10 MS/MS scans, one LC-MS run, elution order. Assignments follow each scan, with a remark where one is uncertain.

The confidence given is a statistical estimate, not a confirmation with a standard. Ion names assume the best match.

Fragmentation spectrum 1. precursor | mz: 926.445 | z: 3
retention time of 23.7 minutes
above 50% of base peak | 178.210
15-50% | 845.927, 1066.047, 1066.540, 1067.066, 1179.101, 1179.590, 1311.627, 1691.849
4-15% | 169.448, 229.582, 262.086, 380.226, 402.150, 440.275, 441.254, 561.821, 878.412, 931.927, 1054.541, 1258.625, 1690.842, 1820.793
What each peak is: 440.275 is y_3, 1054.541 is y_9, 1311.627 is y_11, 1690.842 is y_15, 845.927 is y_15^2, 1066.540 is y_19^2, 1179.590 is y_21^2, 1258.625 is y_23^2, 262.086 is b_2, 402.150 is b_4-H2O, 1691.849 is y_15+i
Proposed sequence: TC[+57.0215]SAPEPSQ[+0.9840]KPPGKPC[+57.0215]PGPAYEHRK (prob. 70%); else TC[+57.0215]SAPEPSQKPPGKPC[+57.0215]PGPAYEHRK isolated at M+1 (prob. 10%); else anything else (prob. 20%)

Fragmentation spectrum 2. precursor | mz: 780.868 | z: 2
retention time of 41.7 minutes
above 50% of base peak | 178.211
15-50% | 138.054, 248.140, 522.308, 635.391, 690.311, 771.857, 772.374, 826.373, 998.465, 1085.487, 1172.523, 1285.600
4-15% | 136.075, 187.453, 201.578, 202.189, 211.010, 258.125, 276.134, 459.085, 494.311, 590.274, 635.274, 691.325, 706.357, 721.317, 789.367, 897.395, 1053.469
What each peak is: 826.373 is y_7, 897.395 is y_8, 998.465 is y_9, 1085.487 is y_10, 1172.523 is y_11, 1285.600 is y_12, 276.134 is b_2, 258.125 is b_2-H2O, 248.140 is a_2, 771.857 is parent-H2O^2, 136.075 is Imm-Y
Proposed sequence: QFISSTAYNREGST (prob. 90%)
Molecular formula: C66H101N19O25; Calculated mass: 1559.7216 Da

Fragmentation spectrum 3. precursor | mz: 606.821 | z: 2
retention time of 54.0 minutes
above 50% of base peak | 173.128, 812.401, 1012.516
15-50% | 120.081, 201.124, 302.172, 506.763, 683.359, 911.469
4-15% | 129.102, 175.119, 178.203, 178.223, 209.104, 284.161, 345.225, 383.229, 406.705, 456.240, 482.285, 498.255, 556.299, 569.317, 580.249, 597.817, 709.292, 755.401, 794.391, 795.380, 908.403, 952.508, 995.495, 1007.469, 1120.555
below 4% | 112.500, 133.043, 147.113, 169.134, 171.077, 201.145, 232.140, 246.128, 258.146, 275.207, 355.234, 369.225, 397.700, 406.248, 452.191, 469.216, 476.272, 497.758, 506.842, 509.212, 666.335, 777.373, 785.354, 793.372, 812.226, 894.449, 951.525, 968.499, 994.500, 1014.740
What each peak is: 175.119 is y_1, 345.225 is y_3, 482.285 is y_4, 569.317 is y_5, 683.359 is y_6, 812.401 is y_7, 406.705 is y_7^2, 911.469 is y_8, 456.240 is y_8^2, 1012.516 is y_9, 506.763 is y_9^2, 556.299 is y_10^2, 201.124 is b_2, 302.172 is b_3, 666.335 is y_6-NH3, 794.391 is y_7-H2O, 795.380 is y_7-NH3, 397.700 is y_7-H2O^2, 894.449 is y_8-NH3, 994.500 is y_9-H2O, 995.495 is y_9-NH3, 497.758 is y_9-H2O^2, 498.255 is y_9-NH3^2, 284.161 is b_3-H2O, 383.229 is b_4-H2O, 173.128 is a_2, 597.817 is parent-H2O^2
Proposed sequence: TVTVENSHGLR (prob. 99%)
Molecular formula: C50H85N17O18; Calculated mass: 1211.6258 Da

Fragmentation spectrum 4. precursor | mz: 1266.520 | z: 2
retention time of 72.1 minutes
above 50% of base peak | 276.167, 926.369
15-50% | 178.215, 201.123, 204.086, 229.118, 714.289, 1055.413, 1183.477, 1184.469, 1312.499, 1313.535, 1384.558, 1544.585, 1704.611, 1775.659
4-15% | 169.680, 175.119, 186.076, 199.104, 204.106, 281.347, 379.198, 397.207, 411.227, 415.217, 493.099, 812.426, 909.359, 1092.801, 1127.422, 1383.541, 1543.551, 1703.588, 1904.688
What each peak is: nothing assigned
Proposed sequence: no peptide assigned

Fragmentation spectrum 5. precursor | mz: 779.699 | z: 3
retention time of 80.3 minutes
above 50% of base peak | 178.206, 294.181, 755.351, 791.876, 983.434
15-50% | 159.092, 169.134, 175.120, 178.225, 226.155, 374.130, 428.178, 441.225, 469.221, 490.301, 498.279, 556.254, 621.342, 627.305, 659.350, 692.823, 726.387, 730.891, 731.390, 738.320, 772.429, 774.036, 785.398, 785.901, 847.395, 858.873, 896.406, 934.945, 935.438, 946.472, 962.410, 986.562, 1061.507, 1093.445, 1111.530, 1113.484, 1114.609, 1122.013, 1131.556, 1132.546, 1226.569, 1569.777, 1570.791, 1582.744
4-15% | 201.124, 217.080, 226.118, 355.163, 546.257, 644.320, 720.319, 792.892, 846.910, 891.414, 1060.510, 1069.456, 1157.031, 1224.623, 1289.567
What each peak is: 294.181 is y_2, 490.301 is y_4, 621.342 is y_5, 896.406 is y_7, 983.434 is y_8, 1111.530 is y_9, 1224.623 is y_10, 692.823 is y_11^2, 1582.744 is y_13, 791.876 is y_13^2, 847.395 is y_14^2, 644.320 is b_6, 755.351 is b_7, 1113.484 is b_10, 1226.569 is b_11, 858.873 is b_15^2, 226.118 is b_2-NH3, 469.221 is b_4-NH3, 556.254 is b_5-NH3, 738.320 is b_7-NH3, 935.438 is b_9-H2O, 774.036 is parent-NH3^3, 159.092 is Imm-W
Proposed sequence: KNGWSAQ[-17.0265]PTC[+57.0215]IKSC[+57.0215]DMPVFK (prob. 35%); else KN[-17.0265]GWSAQPTC[+57.0215]IKSC[+57.0215]DMPVFK (prob. 35%); else anything else (prob. 30%)

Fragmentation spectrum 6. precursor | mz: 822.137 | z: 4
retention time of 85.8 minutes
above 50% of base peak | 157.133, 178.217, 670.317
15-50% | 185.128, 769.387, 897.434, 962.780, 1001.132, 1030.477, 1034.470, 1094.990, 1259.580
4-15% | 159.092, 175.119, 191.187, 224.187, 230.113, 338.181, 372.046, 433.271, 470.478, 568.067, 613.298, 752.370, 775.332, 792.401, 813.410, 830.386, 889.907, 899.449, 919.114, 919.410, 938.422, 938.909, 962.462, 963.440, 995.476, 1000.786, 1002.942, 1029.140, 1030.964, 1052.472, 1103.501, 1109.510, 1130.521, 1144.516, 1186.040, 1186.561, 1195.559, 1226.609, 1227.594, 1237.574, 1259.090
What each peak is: 175.119 is y_1, 338.181 is y_2, 613.298 is y_5, 670.317 is y_6, 769.387 is y_7, 897.434 is y_8, 1226.609 is y_11, 962.462 is y_25^3, 1000.786 is y_26^3, 1034.470 is y_27^3, 185.128 is b_2, 919.410 is b_8, 1030.477 is b_18^2, 1094.990 is b_19^2, 1144.516 is b_20^2, 1259.090 is b_22^2, 752.370 is y_7-NH3, 1186.040 is b_21-H2O^2, 1186.561 is b_21-NH3^2, 157.133 is a_2, 230.113 is TQ internal
Proposed sequence: ALTDMQQMRMELERPGGN[+0.9840]EVTQVGSTSYR (prob. 55%); else ALTDMQ[+0.9840]QMRMELERPGGNEVTQVGSTSYR (prob. 10%); else ALTDMQQ[+0.9840]MRMELERPGGNEVTQVGSTSYR (prob. 10%); else anything else (prob. 25%)

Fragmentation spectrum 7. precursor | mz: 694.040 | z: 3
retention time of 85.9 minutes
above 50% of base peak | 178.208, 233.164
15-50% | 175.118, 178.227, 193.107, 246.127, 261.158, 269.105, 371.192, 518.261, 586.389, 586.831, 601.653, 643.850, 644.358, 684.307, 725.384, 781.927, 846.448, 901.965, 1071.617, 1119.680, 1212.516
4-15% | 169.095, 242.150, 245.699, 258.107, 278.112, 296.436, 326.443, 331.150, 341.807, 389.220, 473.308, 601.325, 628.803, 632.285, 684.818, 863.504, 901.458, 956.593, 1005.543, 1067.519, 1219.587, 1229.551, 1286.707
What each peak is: 473.308 is y_4, 586.389 is y_5, 956.593 is y_8, 1071.617 is y_9, 586.831 is y_10^2, 1286.707 is y_11, 643.850 is y_11^2, 725.384 is y_12^2, 781.927 is y_13^2, 846.448 is y_14^2, 261.158 is b_2, 389.220 is b_3, 518.261 is b_4, 901.458 is y_15-H2O^2, 901.965 is b_15-H2O^2, 233.164 is a_2, 371.192 is LQE internal
Proposed sequence: FLQEIYNTN[+0.9840]NQKIVNLK (prob. 85%); else FLQEIYNTNN[+0.9840]QKIVNLK (prob. 10%)
Molecular formula: C94H150N24O29; Calculated mass: 2079.1001 Da

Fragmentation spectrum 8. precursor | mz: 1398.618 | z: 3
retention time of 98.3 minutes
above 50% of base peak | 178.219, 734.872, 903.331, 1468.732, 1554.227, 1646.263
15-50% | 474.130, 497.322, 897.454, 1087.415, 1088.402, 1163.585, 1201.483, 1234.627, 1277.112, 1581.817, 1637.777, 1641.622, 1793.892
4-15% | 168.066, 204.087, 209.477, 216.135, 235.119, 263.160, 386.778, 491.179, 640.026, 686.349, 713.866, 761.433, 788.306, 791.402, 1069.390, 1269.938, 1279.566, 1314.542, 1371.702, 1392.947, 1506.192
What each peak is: 497.322 is y_4, 761.433 is y_6, 1163.585 is y_9, 1234.627 is y_10, 686.349 is y_11^2, 1468.732 is y_12, 734.872 is y_12^2, 1581.817 is y_13, 791.402 is y_13^2, 1793.892 is y_15, 897.454 is y_15^2, 1277.112 is y_22^2, 1554.227 is y_27^2, 1646.263 is y_29^2, 474.130 is b_5, 788.306 is b_7, 903.331 is b_8, 1087.415 is b_10, 1641.622 is b_15, 1392.947 is parent-NH3^3, 216.135 is SK internal, 235.119 is PH internal
Proposed sequence: C[+39.9949]GADSKWDPSPPAC[+57.0215]EPSSC[+57.0215]TNLPDIPHASWETYPRPK (prob. 35%); else anything else (prob. 65%)

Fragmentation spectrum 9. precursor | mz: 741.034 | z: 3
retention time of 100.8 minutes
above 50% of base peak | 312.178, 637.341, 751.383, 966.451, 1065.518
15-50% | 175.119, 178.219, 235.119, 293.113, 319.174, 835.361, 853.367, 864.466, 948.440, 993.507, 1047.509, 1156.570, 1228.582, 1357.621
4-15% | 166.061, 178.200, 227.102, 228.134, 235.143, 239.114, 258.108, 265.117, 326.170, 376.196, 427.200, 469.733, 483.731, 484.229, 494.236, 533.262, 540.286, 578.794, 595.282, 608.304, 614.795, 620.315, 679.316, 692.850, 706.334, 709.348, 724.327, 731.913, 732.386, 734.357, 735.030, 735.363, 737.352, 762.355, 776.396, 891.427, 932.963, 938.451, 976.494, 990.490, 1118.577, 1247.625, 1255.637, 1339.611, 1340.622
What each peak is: 175.119 is y_1, 312.178 is y_2, 427.200 is y_3, 540.286 is y_4, 637.341 is y_5, 319.174 is y_5^2, 751.383 is y_6, 376.196 is y_6^2, 864.466 is y_7, 993.507 is y_8, 1156.570 is y_9, 578.794 is y_9^2, 1255.637 is y_10, 932.963 is y_15^2, 258.108 is b_3, 494.236 is b_5, 595.282 is b_6, 724.327 is b_7, 853.367 is b_8, 966.451 is b_9, 483.731 is b_9^2, 1065.518 is b_10, 533.262 is b_10^2, 1228.582 is b_11, 614.795 is b_11^2, 1357.621 is b_12, 679.316 is b_12^2, 620.315 is y_5-NH3, 734.357 is y_6-NH3, 976.494 is y_8-NH3, 835.361 is b_8-H2O, 948.440 is b_9-H2O, 1047.509 is b_10-H2O, 1339.611 is b_12-H2O, 938.451 is a_9, 735.030 is parent-H2O^3, 735.363 is parent-NH3^3, 228.134 is LN internal, 239.114 is HT internal, 265.117 is YE-CO internal, 293.113 is YE internal, 326.170 is PLD internal, 484.229 is b_9^2+i, 1340.622 is b_12-H2O+i
Proposed sequence: EGAVHTEELVYELNPLDHR (prob. 75%); else anything else (prob. 25%)

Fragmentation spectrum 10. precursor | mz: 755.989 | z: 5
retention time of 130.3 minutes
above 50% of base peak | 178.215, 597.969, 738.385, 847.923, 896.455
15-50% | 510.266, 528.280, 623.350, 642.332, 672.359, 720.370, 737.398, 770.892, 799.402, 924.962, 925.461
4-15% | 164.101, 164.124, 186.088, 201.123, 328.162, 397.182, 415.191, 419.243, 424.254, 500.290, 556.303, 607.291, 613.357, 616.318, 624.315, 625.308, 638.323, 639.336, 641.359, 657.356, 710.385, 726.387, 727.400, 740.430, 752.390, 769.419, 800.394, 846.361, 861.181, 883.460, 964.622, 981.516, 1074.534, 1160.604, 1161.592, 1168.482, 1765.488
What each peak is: 419.243 is y_3, 556.303 is y_4, 740.430 is y_6, 1160.604 is y_10, 616.318 is y_11^2, 770.892 is y_14^2, 799.402 is y_15^2, 847.923 is y_16^2, 896.455 is y_17^2, 597.969 is y_17^3, 924.962 is y_18^2, 981.516 is y_19^2, 328.162 is b_4, 769.419 is b_9, 883.460 is b_10, 638.323 is b_8-H2O, 752.390 is b_9-NH3, 925.461 is y_18^2+i
Proposed sequence: QAGAAGSLLNFGPGVLSSGQLGPPGPPN[+0.9840]APDHAALHPFR isolated at M+2 (prob. 90%)
Molecular formula: C169H257N49O50; Calculated mass: 3772.9074 Da

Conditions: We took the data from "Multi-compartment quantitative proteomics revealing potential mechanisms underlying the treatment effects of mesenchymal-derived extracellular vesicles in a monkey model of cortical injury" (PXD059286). This one is from Macaca mulatta. Recorded for this sample: material: depleted plasma; health: cortical injury of primary motor cortex; time: 14 days after injury (before second infusion). The proteins underwent trypsin digestion. Spectra were recorded on Orbitrap Fusion Lumos using HCD fragmentation.